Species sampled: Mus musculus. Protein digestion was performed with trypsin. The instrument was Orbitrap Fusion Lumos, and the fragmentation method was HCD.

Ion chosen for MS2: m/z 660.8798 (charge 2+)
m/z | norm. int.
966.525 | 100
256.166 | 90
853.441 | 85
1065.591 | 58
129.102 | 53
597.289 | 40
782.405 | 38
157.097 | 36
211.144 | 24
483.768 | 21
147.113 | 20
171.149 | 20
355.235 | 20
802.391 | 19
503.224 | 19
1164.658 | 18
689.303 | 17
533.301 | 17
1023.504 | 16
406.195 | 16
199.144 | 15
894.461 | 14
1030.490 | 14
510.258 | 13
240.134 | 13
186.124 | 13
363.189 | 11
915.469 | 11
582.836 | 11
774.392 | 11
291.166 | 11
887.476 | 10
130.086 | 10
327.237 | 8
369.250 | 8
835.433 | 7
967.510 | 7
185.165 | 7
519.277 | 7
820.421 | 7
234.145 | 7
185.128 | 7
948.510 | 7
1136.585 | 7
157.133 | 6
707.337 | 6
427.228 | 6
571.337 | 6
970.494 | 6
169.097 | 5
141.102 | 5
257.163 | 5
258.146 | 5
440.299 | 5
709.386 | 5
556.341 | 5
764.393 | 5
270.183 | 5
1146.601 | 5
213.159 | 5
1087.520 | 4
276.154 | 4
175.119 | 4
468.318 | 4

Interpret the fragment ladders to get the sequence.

The uncharged mass of the precursor at m/z 660.8798 (2+) is 1319.745 Da.

y ladder, read from the C-terminal end, beginning with water plus a proton (19.018):
y1 147.113: +128.095 = K
y2 276.154: +129.041 = E
y3 363.189: +87.035 = S
y4 510.258: +147.069 = F
y5 597.289: +87.031 = S
y6 782.405: +185.116 = K(+57.02)
y7 853.441: +71.036 = A
y8 966.525: +113.084 = L/I
y9 1065.591: +99.066 = V
y10 1164.658: +99.067 = V
From the last y ion up to MH+: 156.09 = a gap that could be R, or G + V

b series, N-terminal end first, starting from the mass of a proton (1.007):
b(n) 157.097: +156.090 = a gap that could be R, or G + V
b(n) 256.166: +99.069 = V
b(n) 355.235: +99.069 = V
b(n) 468.318: +113.083 = L/I

Partial sequence: {156.090}VVLAK[Carbamidomethyl]SFSEK. L stands for leucine or isoleucine, which have the same mass.

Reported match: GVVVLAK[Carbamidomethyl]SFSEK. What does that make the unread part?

156.090 Da is GV, whose residues add up to 156.090.
Peptide mass: 1319.745 Da (calculated).

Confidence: probable, 90%
Peak identities: 147.11: y1+; 276.15: y2+; 363.19: y3+; 510.26: y4+; 597.29: y5+; 782.41: y6+; 853.44: y7+; 427.23: y7++; 966.53: y8+; 483.77: y8++; 1065.59: y9+; 533.30: y9++; 1164.66: y10+; 582.84: y10++; 157.10: b2+; 256.17: b3+; 355.24: b4+; 468.32: b5+; 130.09: y1-NH3+; 258.15: y2-H2O+; 764.39: y6-H2O+; 835.43: y7-H2O+; 948.51: y8-H2O+; 129.10: a2+; 327.24: a4+; 157.13: internal LA-CO; 171.15: internal VV-CO; 185.13: internal LA; 185.17: internal VL-CO; 199.14: internal VV; 213.16: internal VL; 257.16: internal AK[Carbamidomethyl]